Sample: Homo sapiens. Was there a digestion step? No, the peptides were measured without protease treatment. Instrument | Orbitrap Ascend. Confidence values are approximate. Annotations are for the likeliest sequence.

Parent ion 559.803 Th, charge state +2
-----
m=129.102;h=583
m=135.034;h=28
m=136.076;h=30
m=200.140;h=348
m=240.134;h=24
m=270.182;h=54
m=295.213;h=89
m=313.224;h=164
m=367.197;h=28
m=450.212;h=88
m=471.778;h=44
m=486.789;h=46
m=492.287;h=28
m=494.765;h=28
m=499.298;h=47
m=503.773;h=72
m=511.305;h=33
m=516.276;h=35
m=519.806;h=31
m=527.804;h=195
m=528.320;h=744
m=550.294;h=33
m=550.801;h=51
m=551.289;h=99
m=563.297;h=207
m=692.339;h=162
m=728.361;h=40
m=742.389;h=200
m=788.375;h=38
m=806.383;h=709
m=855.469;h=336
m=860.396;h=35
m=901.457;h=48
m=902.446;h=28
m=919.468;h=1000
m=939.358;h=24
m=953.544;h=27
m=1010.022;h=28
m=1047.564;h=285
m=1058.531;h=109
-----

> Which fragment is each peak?
450.21 [y3+]; 563.30 [y4+]; 692.34 [y5+]; 806.38 [y6+]; 919.47 [y7+]; 1047.56 [y8+]; 200.14 [b2+]; 313.22 [b3+]; 953.54 [b8+]; 499.30 [y4-CH4SO+]; 742.39 [y6-CH4SO+]; 788.38 [y6-H2O+]; 855.47 [y7-CH4SO+]; 901.46 [y7-H2O+]; 902.45 [y7-NH3+]; 295.21 [b3-H2O+]; 527.80 [precursor-CH4SO++]; 550.80 [precursor-H2O++]; 551.29 [precursor-NH3++]

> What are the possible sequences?
AKINEIRQM(+15.99)
Reliability: 99%

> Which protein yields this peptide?
Poly(rC)-binding protein 2 (PCBP2, Q15366), residues 308 to 316.

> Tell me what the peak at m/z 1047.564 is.
Ion: y8+. m/z: 1047.564. Corresponds to the last 8 residues (KINEIRQM), charge 1+.

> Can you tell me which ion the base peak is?
m/z 919.468 is due to y7+, that is, the last 7 residues (INEIRQM), charge 1+.